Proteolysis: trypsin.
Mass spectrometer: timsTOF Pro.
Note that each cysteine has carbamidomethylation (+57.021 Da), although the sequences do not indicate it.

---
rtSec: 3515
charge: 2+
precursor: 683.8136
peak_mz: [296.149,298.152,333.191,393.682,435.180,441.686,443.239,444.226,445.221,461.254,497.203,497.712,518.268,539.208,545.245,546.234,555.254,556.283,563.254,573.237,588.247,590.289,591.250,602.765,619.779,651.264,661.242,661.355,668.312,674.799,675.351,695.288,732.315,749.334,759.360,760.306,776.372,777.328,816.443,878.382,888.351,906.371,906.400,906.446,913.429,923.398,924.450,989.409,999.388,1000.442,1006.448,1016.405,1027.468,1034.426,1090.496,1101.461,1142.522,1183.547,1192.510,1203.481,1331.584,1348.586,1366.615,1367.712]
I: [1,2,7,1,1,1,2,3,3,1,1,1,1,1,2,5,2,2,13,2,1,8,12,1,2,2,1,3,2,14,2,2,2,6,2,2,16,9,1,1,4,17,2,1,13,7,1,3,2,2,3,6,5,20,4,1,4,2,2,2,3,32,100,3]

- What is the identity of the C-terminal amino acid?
  K (lysine).

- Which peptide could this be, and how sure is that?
  #1 [-17.0265]-QLDNHWEQWK	99%

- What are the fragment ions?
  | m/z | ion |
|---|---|
| 1366.615 | precursor |
| 1034.426 | b8 |
| 906.371 | b7 |
| 776.372 | y5 |
| 674.799 | precursor-18^2 |
| 563.254 | a5 |
| 913.429 | y6 |
| 591.250 | b5 |
| 777.328 | b6 |
| 590.289 | y4 |
| 333.191 | y2 |
| 1016.405 | b8-18 |
| 749.334 | a6 |
| 1027.468 | y7 |
| 888.351 | b7-18 |
| 444.226 | y3-17 |
| 443.239 | y3-18 |
| 760.306 | b6-17 |
| 619.779 | y9-17^2 |
| 573.237 | b5-18 |
| 1203.481 | b9-17 |
| 461.254 | y3 |
| 878.382 | a7 |

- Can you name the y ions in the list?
  y2, y3, y4, y5, y6 and y7.

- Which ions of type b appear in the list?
  b5, b6, b7 and b8.

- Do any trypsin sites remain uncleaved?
  None were missed.

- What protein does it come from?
  Cathepsin L1-like (ctsla, A0A8C2DDS6, Cyprinus carpio), residues 25 to 34 (other genes whose proteins hold it: 1).